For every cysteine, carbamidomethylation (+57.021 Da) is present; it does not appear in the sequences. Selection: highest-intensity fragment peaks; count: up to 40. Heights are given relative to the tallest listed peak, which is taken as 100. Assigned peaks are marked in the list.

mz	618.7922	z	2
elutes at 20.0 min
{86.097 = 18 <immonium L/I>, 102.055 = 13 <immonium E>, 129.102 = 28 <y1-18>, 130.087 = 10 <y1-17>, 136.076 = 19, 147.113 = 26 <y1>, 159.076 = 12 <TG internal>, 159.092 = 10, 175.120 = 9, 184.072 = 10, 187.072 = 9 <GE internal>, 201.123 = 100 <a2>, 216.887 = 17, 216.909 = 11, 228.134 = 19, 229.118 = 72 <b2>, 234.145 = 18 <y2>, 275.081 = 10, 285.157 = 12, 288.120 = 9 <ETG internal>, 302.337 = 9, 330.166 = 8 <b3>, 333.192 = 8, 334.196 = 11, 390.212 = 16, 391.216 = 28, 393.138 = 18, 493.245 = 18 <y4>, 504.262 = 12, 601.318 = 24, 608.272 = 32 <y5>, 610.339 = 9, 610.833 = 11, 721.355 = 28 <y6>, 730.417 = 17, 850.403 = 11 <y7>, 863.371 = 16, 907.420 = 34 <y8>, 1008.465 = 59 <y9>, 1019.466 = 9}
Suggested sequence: VETGEIDCVSK (prob. 99%)
Mods: only the fixed ones; Calculated monoisotopic mass: 1235.5704 Da; Precursor error: -0.4 ppm; Explained intensity: 62%; Cleavages seen: 8 of 10; Source protein: Rab2b/ Small GTPase (QR46_2382, A0A132NU65); Protein's organism: Giardia duodenalis

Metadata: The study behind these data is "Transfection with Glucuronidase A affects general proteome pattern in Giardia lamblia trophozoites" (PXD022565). Taxonomy: Giardia duodenalis assemblage B. Sample conditions: strain: WBC6; material: trophozoites; genotype: wild type (untransfected); medium: modified TYI-S-33. enzyme=trypsin. The measurements used Q Exactive HF as the mass spectrometer and HCD for fragmentation.